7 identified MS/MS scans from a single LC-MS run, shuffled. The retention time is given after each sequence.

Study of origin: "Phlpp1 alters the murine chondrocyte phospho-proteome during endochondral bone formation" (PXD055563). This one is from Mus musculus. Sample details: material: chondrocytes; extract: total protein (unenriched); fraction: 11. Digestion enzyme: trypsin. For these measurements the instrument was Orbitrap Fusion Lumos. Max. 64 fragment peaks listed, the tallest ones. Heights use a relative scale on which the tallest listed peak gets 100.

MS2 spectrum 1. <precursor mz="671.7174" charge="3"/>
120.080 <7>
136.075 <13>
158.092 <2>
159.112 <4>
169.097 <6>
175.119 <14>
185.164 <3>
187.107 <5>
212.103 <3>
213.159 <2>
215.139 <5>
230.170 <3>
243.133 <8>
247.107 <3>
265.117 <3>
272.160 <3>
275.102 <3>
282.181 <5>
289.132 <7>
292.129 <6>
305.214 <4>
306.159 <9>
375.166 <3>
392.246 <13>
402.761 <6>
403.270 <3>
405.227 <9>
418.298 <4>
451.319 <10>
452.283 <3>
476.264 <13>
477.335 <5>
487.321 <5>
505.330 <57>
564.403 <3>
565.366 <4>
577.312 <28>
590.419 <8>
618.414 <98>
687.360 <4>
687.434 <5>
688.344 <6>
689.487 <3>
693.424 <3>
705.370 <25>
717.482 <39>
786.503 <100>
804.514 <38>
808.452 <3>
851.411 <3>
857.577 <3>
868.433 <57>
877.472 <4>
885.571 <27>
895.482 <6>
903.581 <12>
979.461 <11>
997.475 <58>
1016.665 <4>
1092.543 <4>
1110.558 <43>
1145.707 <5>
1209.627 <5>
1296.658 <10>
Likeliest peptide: [+304.2071]-SLLVSVLEYQTAVMR
Reliability: 0.99
Peaks accounted for: [(786.503, "b5-18"), (618.414, "b3"), (997.475, "y8"), (868.433, "y7"), (505.330, "b2"), (1110.558, "y9"), (717.482, "b4"), (804.514, "b5"), (577.312, "y5"), (885.571, "b6-18"), (705.370, "y6"), (175.119, "y1"), (136.075, "Y immonium"), (476.264, "y4"), (392.246, "b1"), (903.581, "b6"), (979.461, "y8-18"), (1296.658, "y11"), (405.227, "y3"), (306.159, "y2"), (590.419, "a3"), (243.133, "int. LE"), (289.132, "y2-17"), (169.097, "int. VS-18"), (292.129, "int. YQ"), (688.344, "y6-17"), (477.335, "a2"), (487.321, "b2-18"), (1209.627, "y10"), (1145.707, "b8"), (215.139, "int. LE-28"), (187.107, "int. VS"), (305.214, "intact tag"), (1092.543, "y9-18"), (1016.665, "b7"), (159.112, "int. VS-28"), (687.360, "y6-18"), (851.411, "y7-17"), (689.487, "a4"), (185.164, "int. LV-28"), (272.160, "int. TAV"), (158.092, "y1-17"), (213.159, "int. LV")]
RT: 125.2 min

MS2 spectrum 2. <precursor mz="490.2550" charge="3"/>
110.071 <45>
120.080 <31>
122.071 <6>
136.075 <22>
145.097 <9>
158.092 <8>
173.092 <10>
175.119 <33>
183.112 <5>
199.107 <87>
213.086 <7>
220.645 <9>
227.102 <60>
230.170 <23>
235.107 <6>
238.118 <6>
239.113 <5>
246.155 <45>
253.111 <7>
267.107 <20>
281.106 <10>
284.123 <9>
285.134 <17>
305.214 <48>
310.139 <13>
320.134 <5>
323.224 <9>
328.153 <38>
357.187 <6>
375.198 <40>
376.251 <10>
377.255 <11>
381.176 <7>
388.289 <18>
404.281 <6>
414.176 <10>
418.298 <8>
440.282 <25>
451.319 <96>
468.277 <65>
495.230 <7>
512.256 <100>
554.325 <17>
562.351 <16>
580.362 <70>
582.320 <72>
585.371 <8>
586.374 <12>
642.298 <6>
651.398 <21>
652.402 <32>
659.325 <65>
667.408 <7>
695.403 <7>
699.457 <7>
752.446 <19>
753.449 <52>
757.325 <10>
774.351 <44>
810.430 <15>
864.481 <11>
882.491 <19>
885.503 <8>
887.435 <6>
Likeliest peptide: [+304.2071]-YNLN[+0.9840]FHEAR
Reliability: 0.99
Peaks accounted for: [(512.256, "y4"), (582.320, "b2"), (659.325, "y5"), (468.277, "b1"), (305.214, "intact tag"), (246.155, "y2"), (110.071, "H immonium"), (774.351, "y6"), (375.198, "y3"), (175.119, "y1"), (120.080, "F immonium"), (440.282, "a1"), (136.075, "Y immonium"), (267.107, "int. HE"), (285.134, "int. FH"), (554.325, "a2"), (810.430, "b4"), (757.325, "y6-17"), (414.176, "int. FHE"), (158.092, "y1-17"), (495.230, "y4-17"), (667.408, "a3"), (695.403, "b3"), (642.298, "y5-17"), (357.187, "y3-18"), (887.435, "y7"), (239.113, "int. HE-28")]
RT: 61.7 min

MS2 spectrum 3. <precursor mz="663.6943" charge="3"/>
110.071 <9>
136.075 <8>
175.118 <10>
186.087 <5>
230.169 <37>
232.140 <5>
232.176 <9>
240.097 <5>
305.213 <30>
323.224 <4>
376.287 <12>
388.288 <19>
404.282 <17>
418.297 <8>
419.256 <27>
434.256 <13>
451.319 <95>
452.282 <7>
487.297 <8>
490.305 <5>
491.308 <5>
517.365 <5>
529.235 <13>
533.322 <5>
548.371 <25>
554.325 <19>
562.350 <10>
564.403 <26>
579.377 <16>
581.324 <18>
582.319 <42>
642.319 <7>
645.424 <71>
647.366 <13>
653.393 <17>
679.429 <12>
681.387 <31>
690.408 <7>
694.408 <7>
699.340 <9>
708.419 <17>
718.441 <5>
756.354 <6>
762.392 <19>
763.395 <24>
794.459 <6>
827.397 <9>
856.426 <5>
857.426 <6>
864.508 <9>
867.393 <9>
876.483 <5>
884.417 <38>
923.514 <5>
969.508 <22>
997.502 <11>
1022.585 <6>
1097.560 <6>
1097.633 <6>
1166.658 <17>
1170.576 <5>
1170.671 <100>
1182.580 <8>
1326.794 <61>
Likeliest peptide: QRDELGQGLQGVEQK[+304.2071]
Reliability: 0.99
Peaks accounted for: [(451.319, "y1"), (884.417, "b8"), (305.213, "intact tag"), (969.508, "a9"), (708.419, "y3"), (579.377, "y2"), (529.235, "b4"), (997.502, "b9"), (562.350, "y2-17"), (699.340, "b6"), (864.508, "y5"), (827.397, "b7"), (867.393, "b8-17"), (1182.580, "b11"), (690.408, "y3-18"), (642.319, "b5"), (856.426, "a8")]
RT: 57.7 min

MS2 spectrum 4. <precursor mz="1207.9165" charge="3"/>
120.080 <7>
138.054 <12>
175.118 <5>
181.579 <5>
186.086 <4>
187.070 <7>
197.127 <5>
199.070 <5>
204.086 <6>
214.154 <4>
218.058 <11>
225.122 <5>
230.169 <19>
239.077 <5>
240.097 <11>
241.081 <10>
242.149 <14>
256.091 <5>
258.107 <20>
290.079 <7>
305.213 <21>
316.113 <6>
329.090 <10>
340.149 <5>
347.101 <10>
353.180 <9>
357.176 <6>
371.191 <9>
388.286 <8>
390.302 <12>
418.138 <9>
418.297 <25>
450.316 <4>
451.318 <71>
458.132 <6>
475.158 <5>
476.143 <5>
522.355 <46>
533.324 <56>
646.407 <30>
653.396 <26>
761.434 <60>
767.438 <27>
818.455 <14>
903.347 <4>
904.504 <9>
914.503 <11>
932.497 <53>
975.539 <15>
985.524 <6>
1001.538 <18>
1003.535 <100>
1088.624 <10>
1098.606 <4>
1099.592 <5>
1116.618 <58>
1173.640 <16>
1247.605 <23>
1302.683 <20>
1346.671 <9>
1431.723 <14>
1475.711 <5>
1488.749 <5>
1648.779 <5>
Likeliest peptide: [+304.2071]-LDLN[+0.9840]GNALGEEGC[+57.0215]EQLQEVMDSFNMAK[+304.2071]
Reliability: 0.99
Peaks accounted for: [(1003.535, "b7"), (451.318, "y1"), (761.434, "b4"), (1116.618, "b8"), (533.324, "b2"), (932.497, "b6"), (522.355, "y2"), (646.407, "b3"), (767.438, "y4"), (653.396, "y3"), (418.297, "b1"), (1247.605, "y8"), (305.213, "intact tag"), (1302.683, "b10"), (258.107, "int. EQ"), (1001.538, "y6"), (1173.640, "b9"), (975.539, "a7"), (242.149, "int. QL"), (1431.723, "b11"), (818.455, "b5"), (390.302, "a1"), (914.503, "y5"), (218.058, "int. GC[+57.0215]"), (240.097, "int. EQ-18"), (347.101, "int. EGC[+57.0215]"), (329.090, "int. EGC[+57.0215]-18"), (1088.624, "a8"), (371.191, "int. EQL"), (353.180, "int. EQL-18"), (1346.671, "y9"), (904.504, "a6"), (418.138, "int. C[+57.0215]EQ"), (187.070, "int. GE"), (120.080, "F immonium"), (290.079, "int. C[+57.0215]E"), (985.524, "b7-18"), (357.176, "int. QEV"), (316.113, "int. GEE"), (1488.749, "b12"), (1099.592, "b8-17"), (475.158, "int. GC[+57.0215]EQ"), (1648.779, "b13"), (476.143, "int. EEGC[+57.0215]"), (1475.711, "y10"), (186.086, "int. NA"), (214.154, "int. QL-28"), (1098.606, "b8-18")]
RT: 126.8 min

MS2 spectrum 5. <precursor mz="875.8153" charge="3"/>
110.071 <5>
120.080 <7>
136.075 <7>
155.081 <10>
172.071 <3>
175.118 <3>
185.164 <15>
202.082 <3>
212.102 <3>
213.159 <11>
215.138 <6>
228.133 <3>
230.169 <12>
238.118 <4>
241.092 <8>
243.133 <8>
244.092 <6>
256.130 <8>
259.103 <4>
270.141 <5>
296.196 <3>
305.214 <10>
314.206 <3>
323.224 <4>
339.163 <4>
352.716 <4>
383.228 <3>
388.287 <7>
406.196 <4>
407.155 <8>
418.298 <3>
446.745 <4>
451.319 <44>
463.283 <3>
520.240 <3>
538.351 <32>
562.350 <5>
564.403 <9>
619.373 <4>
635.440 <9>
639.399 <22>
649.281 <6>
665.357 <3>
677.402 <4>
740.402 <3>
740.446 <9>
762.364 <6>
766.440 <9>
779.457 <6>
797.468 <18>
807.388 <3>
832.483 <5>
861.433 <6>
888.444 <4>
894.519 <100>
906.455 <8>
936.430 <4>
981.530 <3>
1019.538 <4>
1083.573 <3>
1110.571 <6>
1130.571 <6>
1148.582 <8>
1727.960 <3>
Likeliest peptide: VLTSVDQYLELVGNSLPGTTSK[+304.2071]
Reliability: 0.99
Peaks accounted for: [(894.519, "y6"), (451.319, "y1"), (538.351, "y2"), (639.399, "y3"), (797.468, "y5"), (185.164, "a2"), (213.159, "b2"), (155.081, "int. PG"), (305.214, "intact tag"), (740.446, "y4"), (407.155, "int. DQY"), (241.092, "int. GNS-18"), (256.130, "int. PGT"), (243.133, "int. LE"), (1148.582, "b10"), (906.455, "b8"), (136.075, "Y immonium"), (779.457, "y5-18"), (244.092, "int. DQ"), (215.138, "int. LT"), (1130.571, "b10-18"), (888.444, "b8-18"), (238.118, "int. PGT-18"), (1019.538, "b9"), (406.196, "int. YLE"), (259.103, "int. GNS"), (383.228, "b4-18"), (520.240, "int. DQYL"), (172.071, "int. GN"), (314.206, "b3"), (296.196, "b3-18"), (202.082, "int. NS")]
RT: 117.7 min

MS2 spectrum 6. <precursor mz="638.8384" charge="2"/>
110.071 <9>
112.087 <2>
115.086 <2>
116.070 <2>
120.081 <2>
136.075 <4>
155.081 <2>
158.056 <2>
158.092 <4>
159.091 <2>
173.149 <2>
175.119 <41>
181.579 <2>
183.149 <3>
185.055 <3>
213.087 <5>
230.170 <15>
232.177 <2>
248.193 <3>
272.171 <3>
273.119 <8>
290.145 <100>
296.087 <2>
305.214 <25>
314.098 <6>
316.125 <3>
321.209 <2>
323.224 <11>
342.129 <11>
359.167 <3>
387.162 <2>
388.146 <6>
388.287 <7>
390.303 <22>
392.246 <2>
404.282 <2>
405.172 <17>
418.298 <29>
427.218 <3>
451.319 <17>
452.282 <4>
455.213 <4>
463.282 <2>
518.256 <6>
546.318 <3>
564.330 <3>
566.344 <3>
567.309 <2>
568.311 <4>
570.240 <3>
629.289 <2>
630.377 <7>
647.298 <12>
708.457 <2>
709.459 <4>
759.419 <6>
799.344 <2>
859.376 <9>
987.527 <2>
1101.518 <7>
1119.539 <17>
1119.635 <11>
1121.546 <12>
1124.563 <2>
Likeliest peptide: [+304.2071]-IPDEIN[+0.9840]DR
Reliability: 0.99
Peaks accounted for: [(290.145, "y2"), (175.119, "y1"), (418.298, "b1"), (305.214, "intact tag"), (390.303, "a1"), (405.172, "y3"), (647.298, "y5"), (342.129, "int. PDE"), (859.376, "y7"), (273.119, "y2-17"), (630.377, "b3"), (759.419, "b4"), (388.146, "y3-17"), (518.256, "y4"), (213.087, "int. PD"), (158.092, "y1-17"), (455.213, "int. PDEI"), (570.240, "int. PDEIN[+0.9840]"), (387.162, "y3-18"), (629.289, "y5-18"), (112.087, "R-17 immonium"), (987.527, "b6")]
RT: 64.3 min

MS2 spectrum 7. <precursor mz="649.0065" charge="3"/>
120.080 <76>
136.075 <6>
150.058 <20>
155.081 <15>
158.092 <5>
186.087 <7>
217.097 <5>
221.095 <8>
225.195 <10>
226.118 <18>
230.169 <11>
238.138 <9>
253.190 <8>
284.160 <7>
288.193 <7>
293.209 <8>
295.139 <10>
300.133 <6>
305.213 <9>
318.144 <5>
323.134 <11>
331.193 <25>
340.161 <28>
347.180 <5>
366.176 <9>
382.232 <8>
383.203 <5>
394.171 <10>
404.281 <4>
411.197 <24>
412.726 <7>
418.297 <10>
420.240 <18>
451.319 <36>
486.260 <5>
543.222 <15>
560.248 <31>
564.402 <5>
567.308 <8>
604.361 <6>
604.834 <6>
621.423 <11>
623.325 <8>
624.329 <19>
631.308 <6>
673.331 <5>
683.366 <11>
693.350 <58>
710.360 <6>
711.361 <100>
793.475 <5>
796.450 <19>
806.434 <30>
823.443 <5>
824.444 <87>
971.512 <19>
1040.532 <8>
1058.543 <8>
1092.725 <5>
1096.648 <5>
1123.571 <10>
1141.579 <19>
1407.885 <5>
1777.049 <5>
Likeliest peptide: [+304.2071]-DFGSIFSTLLPGANAM
Reliability: 0.99
Peaks accounted for: [(711.361, "b4"), (824.444, "b5"), (120.080, "F immonium"), (693.350, "b4-18"), (560.248, "y6"), (806.434, "b5-18"), (340.161, "int. PGAN"), (411.197, "int. PGANA"), (150.058, "y1"), (1141.579, "b8-18"), (624.329, "b3"), (971.512, "b6"), (796.450, "a5"), (420.240, "b1"), (226.118, "int. PGA"), (543.222, "y6-17"), (155.081, "int. PG"), (683.366, "a4"), (305.213, "intact tag"), (567.308, "b2"), (1040.532, "b7-18"), (221.095, "y2"), (1058.543, "b7"), (186.087, "int. AN"), (673.331, "y7"), (158.092, "int. AN-28")]
RT: 132.9 min